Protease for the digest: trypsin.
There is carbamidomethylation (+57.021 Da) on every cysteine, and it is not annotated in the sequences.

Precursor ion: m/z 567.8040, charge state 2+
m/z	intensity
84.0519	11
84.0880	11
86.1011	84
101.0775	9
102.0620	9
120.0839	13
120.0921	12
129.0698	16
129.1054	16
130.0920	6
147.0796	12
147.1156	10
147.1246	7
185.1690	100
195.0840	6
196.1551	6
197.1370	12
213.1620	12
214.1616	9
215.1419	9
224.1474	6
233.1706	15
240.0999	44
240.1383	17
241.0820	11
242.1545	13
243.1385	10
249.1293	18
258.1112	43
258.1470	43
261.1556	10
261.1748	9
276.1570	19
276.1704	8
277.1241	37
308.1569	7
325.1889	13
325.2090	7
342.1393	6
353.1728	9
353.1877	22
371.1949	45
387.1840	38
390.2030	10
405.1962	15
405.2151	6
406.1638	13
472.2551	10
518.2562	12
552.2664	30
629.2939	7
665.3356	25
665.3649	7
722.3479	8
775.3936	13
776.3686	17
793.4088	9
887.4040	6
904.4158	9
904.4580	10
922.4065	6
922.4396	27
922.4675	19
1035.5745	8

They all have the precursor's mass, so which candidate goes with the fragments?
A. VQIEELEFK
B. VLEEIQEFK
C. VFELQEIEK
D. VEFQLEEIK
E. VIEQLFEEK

E

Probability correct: 99%
Fragment assignments:
- 185.1690: a2
- 371.1949: internal-IEQ
- 258.1470: y2-H2O
- 387.1840: y3-H2O
- 552.2664: y4
- 922.4396: y7
- 353.1877: internal-IEQ-H2O
- 276.1570: y2
- 776.3686: y6-NH3
- 129.1054: y1-H2O
- 405.1962: y3
- 406.1638: internal-FEE
- 775.3936: y6-H2O
- 518.2562: y8 2+
- 213.1620: b2
- 904.4580: y7-H2O
- 147.1156: y1
- 390.2030: internal-LFE
- 793.4088: y6
- 1035.5745: y8
- 665.3649: y5